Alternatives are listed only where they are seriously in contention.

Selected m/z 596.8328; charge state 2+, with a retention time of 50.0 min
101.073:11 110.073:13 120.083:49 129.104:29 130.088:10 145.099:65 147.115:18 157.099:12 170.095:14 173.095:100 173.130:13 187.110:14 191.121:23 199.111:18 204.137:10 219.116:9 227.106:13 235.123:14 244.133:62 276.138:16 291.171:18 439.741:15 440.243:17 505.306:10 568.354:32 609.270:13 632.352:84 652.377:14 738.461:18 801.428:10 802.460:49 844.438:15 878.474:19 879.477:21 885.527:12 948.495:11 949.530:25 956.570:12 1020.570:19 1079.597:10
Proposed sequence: TAAFGLPM(ox)LQK (99%)
Formula: C54H89N13O15S
Monoisotopic mass: 1191.6322 Da
Precursor error: +15.8 ppm
Intensity explained: 69%
Backbone bonds with an ion: 5 of 10
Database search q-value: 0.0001
Measured neutral mass: 1191.651 Da
Order not shown by the fragments: T1-A2, G5-L6, P7-Q10
Fragment annotation: 173.095 b2, 632.352 y5, 145.099 a2, 244.133 b3, 120.083 Imm-F, 802.460 y7, 568.354 y5-CH4SO, 129.104 y1-H2O, 949.530 y8, 191.121 int. AF-CO, 1020.570 y9, 147.115 y1, 738.461 y7-CH4SO, 276.138 int. AFG, 956.570 y9-CH4SO, 885.527 y8-CH4SO, 101.073 Imm-Q, 130.088 y1-NH3, 219.116 int. AF
Likely interfering peptide: VGEEGHVSLPEFTLSGK [z=3] - 157.099 b2, 204.137 y2, 291.171 y3, 505.306 y5, 609.270 b6, 652.377 y6, 878.474 y8

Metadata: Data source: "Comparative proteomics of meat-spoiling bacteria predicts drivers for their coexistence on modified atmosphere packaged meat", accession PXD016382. The sample: material: bacterial cells; medium: meat simulation medium; time: exponential growth phase. Digestion enzyme: trypsin. Setup: Q Exactive HF-X, HCD.